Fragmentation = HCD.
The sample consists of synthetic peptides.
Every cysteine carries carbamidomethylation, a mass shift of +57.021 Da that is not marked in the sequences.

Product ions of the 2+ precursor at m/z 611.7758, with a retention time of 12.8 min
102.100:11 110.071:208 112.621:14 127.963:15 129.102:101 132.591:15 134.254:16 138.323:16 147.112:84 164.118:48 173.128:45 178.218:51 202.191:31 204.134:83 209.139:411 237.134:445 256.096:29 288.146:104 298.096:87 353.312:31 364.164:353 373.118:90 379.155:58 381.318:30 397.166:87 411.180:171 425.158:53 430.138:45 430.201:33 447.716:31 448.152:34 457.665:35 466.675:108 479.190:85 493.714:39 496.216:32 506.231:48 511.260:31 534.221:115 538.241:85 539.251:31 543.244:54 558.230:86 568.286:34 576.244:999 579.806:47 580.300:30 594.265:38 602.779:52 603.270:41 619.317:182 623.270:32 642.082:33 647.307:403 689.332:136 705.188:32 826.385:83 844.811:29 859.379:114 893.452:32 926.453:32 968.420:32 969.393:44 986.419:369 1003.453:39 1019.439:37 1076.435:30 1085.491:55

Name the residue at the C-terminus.
Lysine, i.e. K.

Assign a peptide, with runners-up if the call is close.
HVCHIPDCGK
Match confidence: firm

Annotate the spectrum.
576.244: y5
237.134: b2
209.139: a2
647.307: b5
986.419: y8
364.164: y3
110.071: imm. H
619.317: a5
411.180: internal CHI
689.332: y6
534.221: b4
859.379: b7
129.102: y1-H2O
373.118: internal PDC
397.166: b3
298.096: internal CH
558.230: y5-H2O
479.190: y4
147.112: y1
826.385: y7
204.134: y2
379.155: b3-H2O
1085.491: y9
543.244: y9(2+)
602.779: precursor-H2O(2+)
506.231: a4
430.138: internal PDCG
969.393: y8-NH3
603.270: precursor-NH3(2+)
493.714: y8(2+)
1019.439: b8
430.201: b7(2+)
968.420: y8-H2O
1076.435: b9